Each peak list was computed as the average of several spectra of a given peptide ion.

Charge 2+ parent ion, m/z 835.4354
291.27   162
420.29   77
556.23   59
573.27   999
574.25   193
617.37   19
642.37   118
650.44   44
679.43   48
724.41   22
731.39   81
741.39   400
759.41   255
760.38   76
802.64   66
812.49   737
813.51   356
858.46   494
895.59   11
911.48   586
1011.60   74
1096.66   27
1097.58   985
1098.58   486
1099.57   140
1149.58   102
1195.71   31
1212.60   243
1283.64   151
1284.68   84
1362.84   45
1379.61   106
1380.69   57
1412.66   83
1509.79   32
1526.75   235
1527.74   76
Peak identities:
* 291.27 = y1
* 420.29 = y2
* 812.49 = y5
* 911.48 = y6
* 1097.58 = y8
* 1212.60 = y9
* 1283.64 = y10
* 573.27 = b4
* 759.41 = b6
* 858.46 = b7
* 1149.58 = b9
* 1379.61 = b11
* 1195.71 = y9-NH3
* 556.23 = b4-NH3
* 741.39 = b6-H2O
* 731.39 = a6
* 642.37 = b5-H2O or y10++
* 574.25 = b4 isotope
* 760.38 = b6 isotope
* 813.51 = y5 isotope
* 1098.58 = y8 isotope
* 1284.68 = y10 isotope
* 1380.69 = b11 isotope
Call: [iTRAQ4plex]-NQADSVVYQTEK[iTRAQ4plex] - 99%
PTMs: an iTRAQ 4-plex tag on the N-terminus and an iTRAQ 4-plex tag on K12 | Molecular formula: C66[13C]6H116N18[15N]2O25 | Matched intensity: 88%

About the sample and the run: Species sampled: Arabidopsis thaliana. Fragmentation = CID. Fragments were measured at unit resolution, so match them within 0.5 m/z.